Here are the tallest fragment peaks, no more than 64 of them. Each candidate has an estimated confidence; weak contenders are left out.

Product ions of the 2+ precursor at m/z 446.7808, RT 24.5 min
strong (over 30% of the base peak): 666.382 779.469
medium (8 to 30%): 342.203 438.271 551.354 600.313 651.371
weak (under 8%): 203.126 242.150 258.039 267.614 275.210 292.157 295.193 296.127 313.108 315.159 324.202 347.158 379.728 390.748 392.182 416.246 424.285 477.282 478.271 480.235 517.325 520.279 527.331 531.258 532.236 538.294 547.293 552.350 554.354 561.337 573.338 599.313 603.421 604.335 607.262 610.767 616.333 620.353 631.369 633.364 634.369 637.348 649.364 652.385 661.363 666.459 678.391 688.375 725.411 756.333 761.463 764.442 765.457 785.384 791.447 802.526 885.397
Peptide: LLDLYKK
Conf.: likely
Runners-up: LIDLYKK (long shot)
Measured neutral mass: 891.547 Da
Explained peaks for the leading candidate:
m/z 666.382: y5
m/z 779.469: y6
m/z 551.354: y4
m/z 438.271: y3
m/z 342.203: b3
m/z 275.210: y2
m/z 649.364: y5-NH3
m/z 761.463: y6-H2O
m/z 520.279: internal DLYK
m/z 392.182: internal DLY

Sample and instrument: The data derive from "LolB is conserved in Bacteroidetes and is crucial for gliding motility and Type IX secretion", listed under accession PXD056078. The sample was taken from Flavobacterium johnsoniae. For digestion, trypsin was used. Spectrometer: timsTOF Pro.